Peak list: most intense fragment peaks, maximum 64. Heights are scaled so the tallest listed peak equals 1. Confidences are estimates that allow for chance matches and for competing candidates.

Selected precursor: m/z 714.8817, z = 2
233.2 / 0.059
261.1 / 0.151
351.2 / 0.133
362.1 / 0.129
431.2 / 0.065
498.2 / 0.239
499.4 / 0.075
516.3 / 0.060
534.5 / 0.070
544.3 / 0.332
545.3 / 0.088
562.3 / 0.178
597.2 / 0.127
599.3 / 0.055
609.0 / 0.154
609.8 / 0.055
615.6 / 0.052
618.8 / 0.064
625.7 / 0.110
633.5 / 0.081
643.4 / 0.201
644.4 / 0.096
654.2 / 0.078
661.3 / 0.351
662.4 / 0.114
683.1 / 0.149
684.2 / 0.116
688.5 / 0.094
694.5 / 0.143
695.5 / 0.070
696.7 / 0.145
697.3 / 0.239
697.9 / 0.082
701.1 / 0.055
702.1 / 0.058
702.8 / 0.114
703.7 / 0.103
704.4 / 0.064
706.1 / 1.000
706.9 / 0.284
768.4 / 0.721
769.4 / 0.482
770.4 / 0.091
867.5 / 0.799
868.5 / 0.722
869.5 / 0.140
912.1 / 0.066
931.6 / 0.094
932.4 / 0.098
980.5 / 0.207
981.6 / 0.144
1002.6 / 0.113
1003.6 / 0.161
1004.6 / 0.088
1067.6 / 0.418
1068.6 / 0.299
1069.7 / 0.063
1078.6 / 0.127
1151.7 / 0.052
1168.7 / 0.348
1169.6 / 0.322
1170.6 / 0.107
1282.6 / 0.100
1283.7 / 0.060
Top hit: M[+15.9949]LTSIVGNVFGFK [0.99]
Formula: C66H105N15O18S; Theoretical neutral mass: 1427.7483 Da; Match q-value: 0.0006; Neutral mass: 1427.749 Da; Stretches of unproven order: M1-L2, G7-N8, G11-F12
Marked peaks:
233.2 → a2
261.1 → b2
351.2 → y3
362.1 → b3
431.2 → b4-H2O
498.2 → y4
499.4 → y4 isotope
534.5 → y10^2+
544.3 → b5-H2O
545.3 → b5-H2O isotope
562.3 → b5
597.2 → y5
643.4 → b6-H2O
644.4 → b6-H2O isotope
661.3 → b6
662.4 → b6 isotope
706.1 → parent-H2O^2+
768.4 → y7
867.5 → y8
931.6 → b9
980.5 → y9
981.6 → y9 isotope
1067.6 → y10
1068.6 → y10 isotope
1078.6 → b10
1151.7 → y11-NH3
1168.7 → y11
1169.6 → y11 isotope
1282.6 → b12
1283.7 → b12 isotope

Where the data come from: Organism: Ceratopteris richardii. Frozen fronds powdered, extracted in Tris/NaCl/NP40 buffer, fractionated by SEC (BioSep SEC-s4000), SP3 bead digestion with trypsin, C18 desalting, Orbitrap Fusion data-dependent CID, 75 min gradient. Sample conditions: run type: fraction series; material: frond extract; extract: native extract, size exclusion chromatography. Proteolytic enzyme: trypsin. Instrument used: Orbitrap Fusion. Fragment m/z values are accurate only to about 0.5.